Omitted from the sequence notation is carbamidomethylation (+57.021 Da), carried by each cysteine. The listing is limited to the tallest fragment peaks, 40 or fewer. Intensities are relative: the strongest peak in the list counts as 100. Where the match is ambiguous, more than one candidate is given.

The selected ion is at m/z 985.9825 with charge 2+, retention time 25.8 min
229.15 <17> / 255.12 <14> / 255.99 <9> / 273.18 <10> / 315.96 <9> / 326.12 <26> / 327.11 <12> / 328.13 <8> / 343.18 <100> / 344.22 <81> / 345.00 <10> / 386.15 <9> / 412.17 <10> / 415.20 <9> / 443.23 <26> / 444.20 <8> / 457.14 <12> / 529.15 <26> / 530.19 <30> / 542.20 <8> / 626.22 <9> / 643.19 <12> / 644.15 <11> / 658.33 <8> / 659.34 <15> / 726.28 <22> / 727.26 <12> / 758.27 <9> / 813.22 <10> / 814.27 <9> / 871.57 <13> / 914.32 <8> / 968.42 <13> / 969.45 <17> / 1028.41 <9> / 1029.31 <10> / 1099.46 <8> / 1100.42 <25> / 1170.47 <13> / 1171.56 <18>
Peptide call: ANSAIEGSAAANTSPSVGPNR
Certainty: confident
Could also be: none found
Modified residues: none
Formula: C79H131N27O32
Precursor mass error: +2.6 ppm
Backbone bonds with an ion: 12 of 20
Organism: Bacillus subtilis
Order taken from the database: A1-S3, A4-I5, E6-G7, S8-A9, P15-S16, P19-R21
Peak assignments:
m/z 255.12: b3-H2O
m/z 273.18: b3
m/z 326.12: b4-H2O
m/z 386.15: y3
m/z 443.23: y4
m/z 444.20: y4 isotope
m/z 457.14: b5
m/z 542.20: y5
m/z 626.22: b7-NH3
m/z 643.19: b7
m/z 726.28: y7
m/z 727.26: y7 isotope
m/z 813.22: y8
m/z 914.32: y9
m/z 1028.41: y10
m/z 1099.46: y11
m/z 1170.47: y12

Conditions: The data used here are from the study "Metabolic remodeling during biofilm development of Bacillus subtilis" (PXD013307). Source organism: Bacillus subtilis subsp. subtilis NCIB 3610 = ATCC 6051 = DSM 10. Conditions of this sample: strain: NCIB 3610; material: pellicle biofilm cells; time: 32 h. The digestion used trypsin. Fragmentation: HCD. Fragments were measured at unit resolution, so match them within 0.5 m/z.